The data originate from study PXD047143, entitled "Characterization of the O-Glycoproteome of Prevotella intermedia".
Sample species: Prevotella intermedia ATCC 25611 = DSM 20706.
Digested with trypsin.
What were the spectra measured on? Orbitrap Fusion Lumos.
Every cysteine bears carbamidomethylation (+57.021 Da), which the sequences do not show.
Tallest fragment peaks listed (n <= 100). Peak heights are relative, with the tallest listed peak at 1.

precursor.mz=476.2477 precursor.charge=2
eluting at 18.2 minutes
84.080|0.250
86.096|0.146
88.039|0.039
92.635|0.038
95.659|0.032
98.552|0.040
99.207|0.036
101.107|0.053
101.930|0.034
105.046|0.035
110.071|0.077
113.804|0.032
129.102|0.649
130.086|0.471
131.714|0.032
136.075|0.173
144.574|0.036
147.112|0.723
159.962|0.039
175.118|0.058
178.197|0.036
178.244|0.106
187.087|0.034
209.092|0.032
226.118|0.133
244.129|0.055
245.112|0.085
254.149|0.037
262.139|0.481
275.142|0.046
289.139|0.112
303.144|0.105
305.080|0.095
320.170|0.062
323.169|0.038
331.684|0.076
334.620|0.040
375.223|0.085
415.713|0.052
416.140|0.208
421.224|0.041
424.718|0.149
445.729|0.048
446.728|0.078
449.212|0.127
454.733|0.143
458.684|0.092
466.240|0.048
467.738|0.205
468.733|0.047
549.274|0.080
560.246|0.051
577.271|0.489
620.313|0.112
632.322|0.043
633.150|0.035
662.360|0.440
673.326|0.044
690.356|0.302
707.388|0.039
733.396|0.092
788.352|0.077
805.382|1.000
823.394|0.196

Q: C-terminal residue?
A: Residue: lysine (K).

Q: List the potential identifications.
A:
  YREQLDK [99%]

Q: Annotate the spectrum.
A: 805.382 (b6); 147.112 (y1); 129.102 (y1-H2O); 577.271 (b4); 262.139 (y2); 130.086 (y1-NH3); 662.360 (a5); 690.356 (b5); 84.080 (immonium K-NH3); 467.738 (parent-NH3^2); 136.075 (immonium Y); 86.096 (immonium L/I); 449.212 (b3); 289.139 (b4^2); 303.144 (b2-NH3); 245.112 (y2-NH3); 375.223 (y3); 549.274 (a4); 788.352 (b6-NH3); 320.170 (b2); 244.129 (y2-H2O); 101.107 (immonium K); 560.246 (b4-NH3); 673.326 (b5-NH3); 632.322 (y5); 88.039 (immonium D)

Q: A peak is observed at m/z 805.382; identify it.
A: The ion b6 gives the peak at m/z 805.382; it corresponds to the first 6 residues (YREQLD), charge 1+.

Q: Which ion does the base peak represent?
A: m/z 805.382 is due to b6, that is, the first 6 residues (YREQLD), charge 1+.

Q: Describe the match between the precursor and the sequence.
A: Error -1.4 ppm vs. calculated m/z 476.2483.